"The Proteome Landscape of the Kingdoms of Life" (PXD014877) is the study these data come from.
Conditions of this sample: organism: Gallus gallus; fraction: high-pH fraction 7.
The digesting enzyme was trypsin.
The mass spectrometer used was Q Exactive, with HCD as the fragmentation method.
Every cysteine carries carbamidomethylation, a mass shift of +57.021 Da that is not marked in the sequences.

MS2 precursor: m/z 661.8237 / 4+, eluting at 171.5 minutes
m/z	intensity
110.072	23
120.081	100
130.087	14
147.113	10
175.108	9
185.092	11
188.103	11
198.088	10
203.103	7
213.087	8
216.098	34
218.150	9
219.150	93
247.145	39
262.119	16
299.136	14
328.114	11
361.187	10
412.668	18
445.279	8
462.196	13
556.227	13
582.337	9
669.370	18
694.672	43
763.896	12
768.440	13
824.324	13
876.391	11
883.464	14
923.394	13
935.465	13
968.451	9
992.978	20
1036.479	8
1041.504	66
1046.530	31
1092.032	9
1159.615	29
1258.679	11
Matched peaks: 147.113 -> y1, 218.150 -> y2, 445.279 -> y4, 582.337 -> y5, 669.370 -> y6, 768.440 -> y7, 883.464 -> y8, 1046.530 -> y9, 1159.615 -> y10, 1258.679 -> y11, 763.896 -> y13^2, 935.465 -> y16^2, 992.978 -> y17^2, 1041.504 -> y18^2, 694.672 -> y18^3, 1092.032 -> y19^2, 247.145 -> b2, 361.187 -> b3, 130.087 -> y1-17, 219.150 -> a2, 175.108 -> int(TT-28), 185.092 -> int(PD-28), 188.103 -> int(NT-28), 198.088 -> int(NT-18), 203.103 -> int(TT), 213.087 -> int(PD), 216.098 -> int(NT), 262.119 -> int(FN), 328.114 -> int(PDD), 556.227 -> int(PDDLD), 110.072 -> Imm-H, 120.081 -> Imm-F
Call: VFNTTPDDLDMHVIYDVSHNIAK
Match probability: 99%
Mods: none; Molecular formula: C117H178N30O38S; Precursor mass error: +0.7 ppm; Share of listed intensity explained: 88%; Backbone bonds with an ion: 17 of 22; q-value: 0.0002; Observed mass: 2643.266 Da; Order not fixed by the main ion series: V1-F2, D8-D10, M11-H12, N20-I21